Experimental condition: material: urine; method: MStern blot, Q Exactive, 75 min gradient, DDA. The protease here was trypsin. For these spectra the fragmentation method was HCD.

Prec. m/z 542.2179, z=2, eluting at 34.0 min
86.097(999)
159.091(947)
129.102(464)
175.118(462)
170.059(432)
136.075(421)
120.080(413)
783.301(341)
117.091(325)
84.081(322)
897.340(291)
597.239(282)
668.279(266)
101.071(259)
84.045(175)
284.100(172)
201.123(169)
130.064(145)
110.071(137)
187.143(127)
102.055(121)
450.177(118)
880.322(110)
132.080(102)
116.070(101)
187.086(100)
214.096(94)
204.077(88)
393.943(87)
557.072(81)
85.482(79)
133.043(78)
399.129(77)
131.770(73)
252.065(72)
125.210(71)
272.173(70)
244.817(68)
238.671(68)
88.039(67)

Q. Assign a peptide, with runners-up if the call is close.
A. WNDAFC(cam)DR (99%)

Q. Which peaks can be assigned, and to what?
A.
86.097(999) n/a
159.091(947) imm. W
129.102(464) n/a
175.118(462) y1
170.059(432) n/a
136.075(421) n/a
120.080(413) imm. F
783.301(341) y6
117.091(325) n/a
84.081(322) n/a
897.340(291) y7
597.239(282) y4
668.279(266) y5
101.071(259) n/a
84.045(175) n/a
284.100(172) b2-NH3
201.123(169) n/a
130.064(145) n/a
110.071(137) n/a
187.143(127) n/a
102.055(121) n/a
450.177(118) y3
880.322(110) y7-NH3
132.080(102) n/a
116.070(101) n/a
187.086(100) n/a
214.096(94) n/a
204.077(88) n/a
393.943(87) n/a
557.072(81) n/a
85.482(79) n/a
133.043(78) imm. C(cam)
399.129(77) b3-NH3
131.770(73) n/a
252.065(72) n/a
125.210(71) n/a
272.173(70) n/a
244.817(68) n/a
238.671(68) n/a
88.039(67) imm. D